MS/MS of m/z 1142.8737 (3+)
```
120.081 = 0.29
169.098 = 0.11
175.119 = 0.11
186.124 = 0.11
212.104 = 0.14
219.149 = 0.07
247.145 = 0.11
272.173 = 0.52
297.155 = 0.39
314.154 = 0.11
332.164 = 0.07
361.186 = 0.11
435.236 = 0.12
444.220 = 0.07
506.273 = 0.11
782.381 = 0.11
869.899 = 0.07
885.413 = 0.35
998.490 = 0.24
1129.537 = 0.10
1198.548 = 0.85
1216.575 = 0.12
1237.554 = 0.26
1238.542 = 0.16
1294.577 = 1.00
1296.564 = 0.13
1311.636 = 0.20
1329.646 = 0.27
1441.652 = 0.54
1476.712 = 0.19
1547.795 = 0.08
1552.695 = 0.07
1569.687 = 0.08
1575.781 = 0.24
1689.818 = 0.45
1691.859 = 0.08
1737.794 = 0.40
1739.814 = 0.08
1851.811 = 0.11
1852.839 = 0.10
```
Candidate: ARQEN(deam)DAVIMSIFVNPAQFGPNEDFEAYPR (weak, 55%) / ARQ(deam)ENDAVIMSIFVNPAQFGPNEDFEAYPR (very weak, 30%)
Source protein: Pantothenate synthetase (panC, P52998)
Residues: 44-73
Matched peaks under the best match:
```
120.081 = 0.29 imm F
169.098 = 0.11 int(PA)
175.119 = 0.11 y_1
186.124 = 0.11 n/a
212.104 = 0.14 int(NP)
219.149 = 0.07 int(FV-CO)
247.145 = 0.11 int(FV)
272.173 = 0.52 y_2
297.155 = 0.39 int(PAQ)
314.154 = 0.11 int(IMS-H2O)
332.164 = 0.07 int(IMS)
361.186 = 0.11 int(FVN)
435.236 = 0.12 y_3
444.220 = 0.07 n/a
506.273 = 0.11 y_4
782.381 = 0.11 y_6
869.899 = 0.07 n/a
885.413 = 0.35 b_8
998.490 = 0.24 b_9
1129.537 = 0.10 b_10
1198.548 = 0.85 b_11-H2O
1216.575 = 0.12 b_11
1237.554 = 0.26 y_10
1238.542 = 0.16 n/a
1294.577 = 1.00 y_11
1296.564 = 0.13 n/a
1311.636 = 0.20 b_12-H2O
1329.646 = 0.27 b_12
1441.652 = 0.54 y_12
1476.712 = 0.19 b_13
1547.795 = 0.08 a_14
1552.695 = 0.07 y_13-NH3
1569.687 = 0.08 y_13
1575.781 = 0.24 b_14
1689.818 = 0.45 b_15
1691.859 = 0.08 n/a
1737.794 = 0.40 y_15
1739.814 = 0.08 n/a
1851.811 = 0.11 y_16
1852.839 = 0.10 n/a
```

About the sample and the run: The sample analysed here came from Bacillus subtilis subsp. subtilis str. 168. Conditions of this sample: strain: 168. Protease: trypsin. Instrument | Q Exactive.